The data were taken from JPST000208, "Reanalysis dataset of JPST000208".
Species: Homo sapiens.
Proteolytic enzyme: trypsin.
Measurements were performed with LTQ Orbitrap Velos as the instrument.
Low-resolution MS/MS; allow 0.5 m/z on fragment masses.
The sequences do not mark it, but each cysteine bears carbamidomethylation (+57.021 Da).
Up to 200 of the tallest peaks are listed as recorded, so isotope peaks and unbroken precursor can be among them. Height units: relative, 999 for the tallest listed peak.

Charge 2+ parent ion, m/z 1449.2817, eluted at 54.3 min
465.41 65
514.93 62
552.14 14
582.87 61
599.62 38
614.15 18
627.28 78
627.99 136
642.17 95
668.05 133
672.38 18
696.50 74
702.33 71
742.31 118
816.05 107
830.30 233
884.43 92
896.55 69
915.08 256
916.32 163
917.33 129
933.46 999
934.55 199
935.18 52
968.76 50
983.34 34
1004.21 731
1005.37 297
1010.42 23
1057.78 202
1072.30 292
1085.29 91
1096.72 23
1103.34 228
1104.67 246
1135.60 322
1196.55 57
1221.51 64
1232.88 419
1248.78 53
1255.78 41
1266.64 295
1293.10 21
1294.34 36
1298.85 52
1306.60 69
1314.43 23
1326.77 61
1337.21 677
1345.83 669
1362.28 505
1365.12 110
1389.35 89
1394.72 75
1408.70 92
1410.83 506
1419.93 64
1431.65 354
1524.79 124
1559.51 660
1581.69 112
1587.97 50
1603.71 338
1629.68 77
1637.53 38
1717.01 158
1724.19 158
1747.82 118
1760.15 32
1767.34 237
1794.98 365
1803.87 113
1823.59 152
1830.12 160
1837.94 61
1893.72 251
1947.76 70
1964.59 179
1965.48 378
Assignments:
y8: 933.46
y9 +A: 1004.21
y10 +V: 1103.34
y11 +E: 1232.88
y12 +I: 1345.83
y14 +EE: 1603.71
y15 +I: 1717.01
y16 +S: 1803.87
y21^2+: 1135.60
y23^2+ +WE: 1293.10
b6: 627.99
b9 +AGK: 884.43
b17: 1794.98
b18 +V: 1893.72
b26^2+: 1362.28
b19-NH3: 1947.76
a13: 1266.64
a15: 1524.79
y8 13C: 934.55
y9 13C: 1005.37
Sequence: AAVAWEAGKPLSIEEIEVAPPKAHEVR [fairly high]
Modified residues: none; Chemical formula: C131H209N35O39; Calculated mass: 2896.5447 Da; Intensity explained: 45%; Backbone bonds with an ion: 12 of 26; From protein: Alcohol dehydrogenase class-3 (ADH5, P11766); Organism: Homo sapiens; Order not fixed by the main ion series: A1-A4, W5-E6, A7-K9, P10-L11, P20-V26